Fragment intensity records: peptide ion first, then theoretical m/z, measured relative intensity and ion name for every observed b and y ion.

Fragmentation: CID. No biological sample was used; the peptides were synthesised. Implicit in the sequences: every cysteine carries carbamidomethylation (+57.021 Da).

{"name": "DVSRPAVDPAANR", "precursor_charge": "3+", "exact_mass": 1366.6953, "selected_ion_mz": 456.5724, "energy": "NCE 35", "peakList": [[145.085, 1, "y2²⁺"], [175.119, 1, "y1"], [180.603, 1, "y3²⁺"], [215.103, 25, "b2"], [216.122, 3, "y4²⁺"], [229.622, 1, "b4²⁺"], [264.648, 90, "y5²⁺"], [278.148, 1, "b5²⁺"], [289.162, 2, "y2"], [302.135, 2, "b3"], [313.666, 2, "b6²⁺"], [322.162, 33, "y6²⁺"], [360.199, 14, "y3"], [363.201, 13, "b7²⁺"], [371.696, 2, "y7²⁺"], [407.214, 1, "y8²⁺"], [420.714, 25, "b8²⁺"], [431.236, 14, "y4"], [469.241, 6, "b9²⁺"], [504.759, 9, "b10²⁺"], [528.289, 46, "y5"], [533.791, 2, "y10²⁺"], [540.278, 3, "b11²⁺"], [555.289, 1, "b5"], [577.307, 100, "y11²⁺"], [597.299, 1, "b12²⁺"], [626.326, 23, "b6"], [643.316, 9, "y6"], [725.394, 17, "b7"], [742.384, 1, "y7"], [813.421, 1, "y8"], [840.421, 29, "b8"], [910.474, 1, "y9"]]}

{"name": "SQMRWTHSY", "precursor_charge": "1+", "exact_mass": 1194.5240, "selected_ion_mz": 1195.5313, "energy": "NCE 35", "peakList": [[347.138, 1, "b3"], [406.172, 1, "y3"], [503.239, 1, "b4"], [507.220, 1, "y4"], [689.319, 5, "b5"], [693.299, 1, "y5"], [790.366, 1, "b6"], [849.400, 4, "y6"], [927.425, 100, "b7"], [980.441, 1, "y7"], [1014.457, 96, "b8"], [1108.499, 20, "y8"]]}

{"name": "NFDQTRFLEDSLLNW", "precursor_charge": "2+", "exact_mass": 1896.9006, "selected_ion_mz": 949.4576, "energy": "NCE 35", "peakList": [[319.140, 19, "y2"], [377.146, 1, "b3"], [432.224, 11, "y3"], [455.214, 1, "b7²⁺"], [505.204, 4, "b4"], [545.308, 6, "y4"], [576.278, 2, "b9²⁺"], [606.252, 2, "b5"], [632.340, 5, "y5"], [633.791, 4, "b10²⁺"], [677.307, 15, "b11²⁺"], [697.359, 1, "y11²⁺"], [733.849, 30, "b12²⁺"], [747.367, 10, "y6"], [761.388, 3, "y12²⁺"], [762.353, 20, "b6"], [790.391, 51, "b13²⁺"], [818.902, 8, "y13²⁺"], [847.413, 100, "b14²⁺"], [876.410, 23, "y7"], [892.436, 2, "y14²⁺"], [909.421, 14, "b7"], [989.494, 4, "y8"], [1022.505, 42, "b8"], [1136.562, 8, "y9"], [1151.548, 37, "b9"], [1266.575, 27, "b10"], [1292.663, 5, "y10"], [1353.607, 16, "b11"], [1393.711, 3, "y11"], [1466.691, 36, "b12"], [1521.770, 1, "y12"], [1579.775, 66, "b13"], [1636.797, 2, "y13"], [1693.818, 1, "b14"]]}

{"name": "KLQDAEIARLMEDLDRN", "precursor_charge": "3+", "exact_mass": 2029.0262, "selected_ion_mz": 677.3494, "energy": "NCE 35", "peakList": [[242.186, 3, "b2"], [243.140, 1, "b4²⁺"], [259.140, 1, "y4²⁺"], [289.162, 8, "y2"], [343.179, 1, "b6²⁺"], [370.245, 2, "b3"], [381.175, 1, "y6²⁺"], [404.189, 1, "y3"], [435.240, 1, "b8²⁺"], [446.695, 1, "y7²⁺"], [485.272, 9, "b4"], [513.291, 5, "b9²⁺"], [517.273, 21, "y4"], [556.309, 2, "b5"], [569.833, 2, "b10²⁺"], [581.288, 2, "y9²⁺"], [616.806, 7, "y10²⁺"], [632.300, 7, "y5"], [635.353, 4, "b11²⁺"], [685.352, 2, "b6"], [699.874, 6, "b12²⁺"], [737.870, 11, "y12²⁺"], [757.388, 33, "b13²⁺"], [761.342, 4, "y6"], [773.388, 49, "y13²⁺"], [798.436, 2, "b7"], [813.930, 3, "b14²⁺"], [830.902, 40, "y14²⁺"], [869.473, 1, "b8"], [871.443, 21, "b15²⁺"], [892.383, 4, "y7"], [894.931, 85, "y15²⁺"], [949.494, 1, "b16²⁺"], [951.473, 100, "y16²⁺"], [1005.467, 3, "y8"], [1025.574, 1, "b9"], [1138.658, 1, "b10"], [1161.568, 1, "y9"], [1232.605, 1, "y10"], [1269.698, 1, "b11"], [1398.741, 1, "b12"], [1513.768, 1, "b13"]]}

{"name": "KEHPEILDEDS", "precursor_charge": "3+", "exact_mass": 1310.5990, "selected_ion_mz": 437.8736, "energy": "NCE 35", "peakList": [[198.106, 1, "b3²⁺"], [221.077, 3, "y2"], [246.632, 1, "b4²⁺"], [258.145, 1, "b2"], [311.153, 6, "b5²⁺"], [350.119, 1, "y3"], [367.695, 5, "b6²⁺"], [395.204, 19, "b3"], [424.237, 18, "b7²⁺"], [465.146, 1, "y4"], [481.751, 28, "b8²⁺"], [492.257, 1, "b4"], [527.738, 2, "y9²⁺"], [546.272, 39, "b9²⁺"], [578.230, 1, "y5"], [603.786, 100, "b10²⁺"], [621.299, 1, "b5"], [691.314, 1, "y6"], [734.383, 1, "b6"], [820.357, 1, "y7"], [847.467, 1, "b7"], [917.410, 1, "y8"], [962.494, 1, "b8"]]}

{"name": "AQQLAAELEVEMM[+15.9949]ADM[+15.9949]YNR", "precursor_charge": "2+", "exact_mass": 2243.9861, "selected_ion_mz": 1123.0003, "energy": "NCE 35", "peakList": [[328.162, 1, "b3"], [441.246, 1, "b4"], [452.225, 8, "y3"], [512.283, 8, "b5"], [583.320, 5, "b6"], [599.261, 14, "y4"], [646.259, 1, "y10²⁺"], [710.781, 1, "y11²⁺"], [712.362, 14, "b7"], [714.288, 19, "y5"], [767.323, 2, "y12²⁺"], [785.325, 36, "y6"], [825.446, 24, "b8"], [867.363, 1, "y14²⁺"], [902.881, 5, "y15²⁺"], [932.360, 35, "y7"], [954.489, 38, "b9"], [959.423, 8, "y16²⁺"], [1023.452, 12, "y17²⁺"], [1053.557, 43, "b10"], [1063.401, 62, "y8"], [1087.482, 9, "y18²⁺"], [1182.600, 30, "b11"], [1192.443, 100, "y9"], [1291.512, 69, "y10"], [1313.641, 22, "b12"], [1420.554, 54, "y11"], [1460.676, 26, "b13"], [1531.713, 20, "b14"], [1533.638, 35, "y12"], [1646.740, 15, "b15"], [1662.681, 22, "y13"], [1733.718, 22, "y14"], [1793.775, 11, "b16"], [1804.755, 9, "y15"], [1917.839, 3, "y16"], [1956.839, 10, "b17"]]}

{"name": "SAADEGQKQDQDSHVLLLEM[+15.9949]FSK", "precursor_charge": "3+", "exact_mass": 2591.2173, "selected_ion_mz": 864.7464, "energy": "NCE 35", "peakList": [[329.149, 2, "y5²⁺"], [345.140, 4, "b4"], [381.213, 4, "y3"], [394.183, 1, "b8²⁺"], [442.233, 1, "y7²⁺"], [458.212, 3, "b9²⁺"], [474.183, 7, "b5"], [528.249, 11, "y4"], [531.205, 3, "b6"], [548.310, 3, "y9²⁺"], [616.839, 9, "y10²⁺"], [637.268, 10, "b12²⁺"], [657.291, 16, "y5"], [659.263, 9, "b7"], [660.355, 27, "y11²⁺"], [680.784, 6, "b13²⁺"], [749.314, 70, "b14²⁺"], [770.375, 34, "y6"], [781.898, 24, "y13²⁺"], [787.358, 13, "b8"], [798.848, 100, "b15²⁺"], [839.411, 30, "y14²⁺"], [883.459, 23, "y7"], [903.441, 14, "y15²⁺"], [911.932, 43, "b17²⁺"], [915.417, 5, "b9"], [967.488, 15, "y16²⁺"], [968.474, 24, "b18²⁺"], [996.543, 68, "y8"], [1030.444, 24, "b10"], [1031.517, 24, "y17²⁺"], [1032.995, 20, "b19²⁺"], [1060.028, 23, "y18²⁺"], [1095.612, 27, "y9"], [1106.513, 12, "b20²⁺"], [1124.549, 11, "y19²⁺"], [1158.502, 2, "b11"], [1180.047, 7, "b21²⁺"], [1182.063, 4, "y20²⁺"], [1217.581, 6, "y21²⁺"], [1223.563, 12, "b22²⁺"], [1232.671, 8, "y10"], [1273.529, 28, "b12"], [1319.703, 2, "y11"], [1360.561, 9, "b13"], [1434.730, 2, "y12"], [1497.620, 2, "b14"], [1562.788, 2, "y13"], [1596.688, 1, "b15"], [1709.773, 1, "b16"], [1805.874, 1, "y15"]]}

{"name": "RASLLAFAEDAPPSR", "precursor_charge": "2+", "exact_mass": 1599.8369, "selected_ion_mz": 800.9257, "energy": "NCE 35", "peakList": [[228.146, 1, "b2"], [262.151, 1, "y2"], [315.178, 2, "b3"], [359.204, 2, "y3"], [380.229, 1, "b7²⁺"], [386.185, 1, "y7²⁺"], [421.704, 2, "y8²⁺"], [428.262, 3, "b4"], [456.257, 8, "y4"], [480.269, 2, "b9²⁺"], [495.238, 2, "y9²⁺"], [527.294, 82, "y5"], [541.346, 7, "b5"], [573.301, 4, "b11²⁺"], [587.299, 2, "y11²⁺"], [612.383, 4, "b6"], [642.321, 7, "y6"], [670.354, 8, "b13²⁺"], [687.357, 9, "y13²⁺"], [722.875, 6, "y14²⁺"], [759.451, 8, "b7"], [830.488, 2, "b8"], [842.400, 5, "y8"], [959.531, 8, "b9"], [989.469, 3, "y9"], [1060.506, 3, "y10"], [1074.558, 100, "b10"], [1145.595, 9, "b11"], [1173.590, 1, "y11"], [1242.648, 3, "b12"], [1286.674, 4, "y12"], [1339.700, 2, "b13"], [1373.706, 1, "y13"], [1426.733, 4, "b14"], [1444.743, 3, "y14"]]}

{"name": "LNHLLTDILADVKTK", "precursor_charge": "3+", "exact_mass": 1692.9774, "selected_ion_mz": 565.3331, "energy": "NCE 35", "peakList": [[183.100, 5, "b3²⁺"], [188.631, 1, "y3²⁺"], [228.134, 9, "b2"], [238.166, 7, "y4²⁺"], [239.642, 1, "b4²⁺"], [248.160, 5, "y2"], [295.679, 2, "y5²⁺"], [296.184, 1, "b5²⁺"], [331.198, 16, "y6²⁺"], [365.193, 11, "b3"], [376.255, 5, "y3"], [387.740, 25, "y7²⁺"], [404.222, 14, "b7²⁺"], [444.282, 24, "y8²⁺"], [460.764, 23, "b8²⁺"], [475.324, 21, "y4"], [478.277, 11, "b4"], [517.306, 20, "b9²⁺"], [552.319, 15, "y10²⁺"], [552.824, 15, "b10²⁺"], [590.351, 47, "y5"], [591.361, 17, "b5"], [608.861, 27, "y11²⁺"], [610.338, 18, "b11²⁺"], [659.872, 4, "b12²⁺"], [661.388, 100, "y6"], [665.403, 40, "y12²⁺"], [692.409, 6, "b6"], [723.919, 5, "b13²⁺"], [733.932, 74, "y13²⁺"], [774.443, 50, "b14²⁺"], [774.472, 50, "y7"], [807.436, 29, "b7"], [887.556, 5, "y8"], [920.520, 54, "b8"], [1002.583, 1, "y9"], [1033.604, 4, "b9"], [1103.631, 1, "y10"], [1104.641, 2, "b10"], [1216.715, 1, "y11"], [1219.668, 2, "b11"], [1318.737, 2, "b12"], [1329.799, 1, "y12"]]}

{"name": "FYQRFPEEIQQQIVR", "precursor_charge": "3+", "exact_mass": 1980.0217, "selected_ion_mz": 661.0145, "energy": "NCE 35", "peakList": [[194.139, 1, "y3²⁺"], [258.169, 1, "y4²⁺"], [274.187, 13, "y2"], [298.153, 1, "b4²⁺"], [311.139, 10, "b2"], [322.198, 3, "y5²⁺"], [371.687, 2, "b5²⁺"], [386.227, 9, "y6²⁺"], [387.271, 16, "y3"], [420.214, 3, "b6²⁺"], [439.198, 3, "b3"], [442.769, 10, "y7²⁺"], [484.735, 10, "b7²⁺"], [507.291, 3, "y8²⁺"], [515.330, 34, "y4"], [549.256, 23, "b8²⁺"], [571.812, 3, "y9²⁺"], [595.299, 14, "b4"], [605.798, 71, "b9²⁺"], [620.338, 27, "y10²⁺"], [643.389, 79, "y5"], [669.828, 11, "b10²⁺"], [693.872, 13, "y11²⁺"], [733.857, 33, "b11²⁺"], [742.367, 25, "b5"], [771.447, 72, "y6"], [797.886, 26, "b12²⁺"], [835.952, 100, "y13²⁺"], [839.420, 3, "b6"], [854.428, 41, "b13²⁺"], [884.531, 14, "y7"], [903.962, 47, "b14²⁺"], [917.484, 16, "y14²⁺"], [968.462, 8, "b7"], [1013.574, 7, "y8"], [1097.505, 17, "b8"], [1142.616, 2, "y9"], [1210.589, 11, "b9"], [1239.669, 1, "y10"], [1338.648, 2, "b10"], [1386.738, 1, "y11"]]}

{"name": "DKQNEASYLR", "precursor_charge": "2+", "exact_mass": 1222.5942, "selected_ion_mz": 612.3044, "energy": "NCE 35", "peakList": [[175.119, 2, "y1"], [244.129, 16, "b2"], [288.203, 7, "y2"], [305.171, 1, "y5²⁺"], [308.140, 1, "b5²⁺"], [343.659, 1, "b6²⁺"], [372.188, 18, "b3"], [387.175, 1, "b7²⁺"], [451.266, 19, "y3"], [468.707, 1, "b8²⁺"], [486.231, 4, "b4"], [490.743, 4, "y8²⁺"], [525.249, 1, "b9²⁺"], [538.298, 43, "y4"], [609.336, 1, "y5"], [615.273, 5, "b5"], [686.310, 7, "b6"], [738.378, 34, "y6"], [773.342, 3, "b7"], [852.421, 100, "y7"], [936.406, 3, "b8"], [980.480, 89, "y8"], [1049.490, 8, "b9"], [1108.575, 1, "y9"]]}

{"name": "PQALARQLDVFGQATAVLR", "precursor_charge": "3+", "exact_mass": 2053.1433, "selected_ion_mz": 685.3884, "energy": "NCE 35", "peakList": [[226.119, 7, "b2"], [280.182, 2, "y5²⁺"], [288.203, 10, "y2"], [297.156, 3, "b3"], [319.193, 1, "b6²⁺"], [379.730, 2, "y7²⁺"], [383.222, 4, "b7²⁺"], [387.271, 9, "y3"], [408.240, 4, "y8²⁺"], [410.240, 5, "b4"], [439.764, 12, "b8²⁺"], [458.309, 11, "y4"], [481.277, 8, "b5"], [497.277, 40, "b9²⁺"], [531.309, 6, "y10²⁺"], [546.812, 37, "b10²⁺"], [559.356, 68, "y5"], [588.822, 16, "y11²⁺"], [620.346, 53, "b11²⁺"], [630.393, 41, "y6"], [637.378, 25, "b6"], [709.394, 13, "y13²⁺"], [712.886, 33, "b13²⁺"], [748.404, 43, "b14²⁺"], [758.452, 23, "y7"], [765.437, 17, "b7"], [787.444, 17, "y14²⁺"], [798.928, 41, "b15²⁺"], [815.473, 65, "y8"], [822.963, 20, "y15²⁺"], [834.447, 27, "b16²⁺"], [878.521, 16, "b8"], [879.505, 28, "y16²⁺"], [883.981, 14, "b17²⁺"], [915.023, 100, "y17²⁺"], [940.523, 16, "b18²⁺"], [962.542, 37, "y9"], [979.053, 20, "y18²⁺"], [993.548, 17, "b9"], [1061.610, 8, "y10"], [1092.616, 20, "b10"], [1176.637, 4, "y11"], [1239.684, 2, "b11"], [1296.706, 3, "b12"], [1596.849, 2, "b15"]]}

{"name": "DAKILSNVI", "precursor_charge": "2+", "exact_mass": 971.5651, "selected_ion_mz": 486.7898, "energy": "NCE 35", "peakList": [[187.071, 2, "b2"], [231.170, 6, "y2"], [315.166, 5, "b3"], [345.213, 3, "y3"], [371.708, 4, "b7²⁺"], [421.243, 100, "b8²⁺"], [428.250, 4, "b4"], [429.276, 3, "y8²⁺"], [432.245, 36, "y4"], [541.334, 51, "b5"], [545.329, 3, "y5"], [628.366, 5, "b6"], [658.413, 6, "y6"], [742.409, 25, "b7"], [786.508, 5, "y7"], [841.478, 85, "b8"]]}

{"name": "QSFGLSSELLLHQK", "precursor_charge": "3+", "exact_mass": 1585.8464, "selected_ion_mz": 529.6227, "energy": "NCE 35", "peakList": [[147.113, 1, "y1"], [206.619, 1, "y3²⁺"], [216.098, 5, "b2"], [263.161, 3, "y4²⁺"], [275.171, 22, "y2"], [319.703, 5, "y5²⁺"], [363.166, 2, "b3"], [376.245, 11, "y6²⁺"], [412.230, 27, "y3"], [440.766, 14, "y7²⁺"], [484.282, 27, "y8²⁺"], [525.314, 21, "y4"], [527.798, 2, "y9²⁺"], [533.272, 1, "b5"], [584.340, 39, "y10²⁺"], [612.851, 100, "y11²⁺"], [620.304, 1, "b6"], [638.398, 26, "y5"], [656.848, 7, "b12²⁺"], [686.385, 81, "y12²⁺"], [720.878, 12, "b13²⁺"], [729.901, 19, "y13²⁺"], [751.482, 18, "y6"], [836.378, 2, "b8"], [880.525, 4, "y7"], [949.463, 2, "b9"], [967.557, 1, "y8"], [1054.589, 1, "y9"], [1062.547, 1, "b10"]]}